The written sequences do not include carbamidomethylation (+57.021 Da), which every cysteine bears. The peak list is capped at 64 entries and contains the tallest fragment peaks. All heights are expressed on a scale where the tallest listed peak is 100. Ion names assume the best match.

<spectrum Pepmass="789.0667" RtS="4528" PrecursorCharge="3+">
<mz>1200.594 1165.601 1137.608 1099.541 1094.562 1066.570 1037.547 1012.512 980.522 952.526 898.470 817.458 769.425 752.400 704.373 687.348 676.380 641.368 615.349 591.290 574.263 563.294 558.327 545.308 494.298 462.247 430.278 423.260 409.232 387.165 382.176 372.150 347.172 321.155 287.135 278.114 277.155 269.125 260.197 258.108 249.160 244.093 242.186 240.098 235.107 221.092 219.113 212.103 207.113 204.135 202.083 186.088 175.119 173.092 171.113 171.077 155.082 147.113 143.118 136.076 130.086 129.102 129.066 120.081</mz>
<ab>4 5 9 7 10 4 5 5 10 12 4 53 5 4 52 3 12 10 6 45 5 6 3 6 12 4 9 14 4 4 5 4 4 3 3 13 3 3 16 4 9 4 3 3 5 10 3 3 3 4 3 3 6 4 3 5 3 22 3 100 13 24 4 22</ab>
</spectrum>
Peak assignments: 147.11 [y1 +K], 260.20 [y2 +L], 423.26 [y3 +Y], 494.30 [y4 +A], 641.37 [y5 +F], 769.43 [y6 +Q], 898.47 [y7 +E], 1012.51 [y8 +N], 1099.54 [y9 +S], 1200.59 [y10 +T], 462.25 [b4], 591.29 [b5 +E], 704.37 [b6 +L], 817.46 [b7 +L], 409.23 [b7^2], 980.52 [b8 +Y], 1037.55 [b9 +G], 1094.56 [b10 +G], 1165.60 [b11 +A], 129.10 [y1-H2O], 130.09 [y1-NH3], 242.19 [y2-H2O], 752.40 [y6-NH3], 574.26 [b5-NH3], 687.35 [b6-NH3], 563.29 [a5], 676.38 [a6], 952.53 [a8], 1066.57 [a10], 1137.61 [a11], 129.07 [internal GA], 155.08 [internal AT-H2O], 173.09 [internal AT], 186.09 [internal GGA], 202.08 [internal SN], 207.11 [internal SF-CO], 219.11 [internal FA], 221.09 [internal YG], 235.11 [internal SF], 240.10 [internal EQ-H2O], 244.09 [internal NE], 249.16 [internal LY-CO], 258.11 [internal EQ], 277.16 [internal LY], 278.11 [internal YGG], 287.14 [internal GGAT], 347.17 [internal QFA], 372.15 [internal NEQ], 382.18 [internal FAY], 120.08 [imm(F)], 136.08 [imm(Y)]
Assignment: RASFELLYGGATSNEQFAYLK
Match confidence: 99%
Alternatives: none in contention
Mods: none
Molecular formula: C108H161N27O33
Mass error: +1.4 ppm
Matched intensity: 91%
Bond coverage: 17 of 20
Organism: Treponema denticola
Residues whose order the peaks leave open: R1-F4

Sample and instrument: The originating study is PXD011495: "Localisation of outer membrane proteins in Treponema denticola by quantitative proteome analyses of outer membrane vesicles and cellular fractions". The origin of the sample is Treponema denticola ATCC 35405. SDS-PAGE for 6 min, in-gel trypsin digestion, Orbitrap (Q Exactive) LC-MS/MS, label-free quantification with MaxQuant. Sample conditions: strain: ATCC 35405. Enzyme: trypsin. The spectra come from Q Exactive, and fragmentation was by HCD.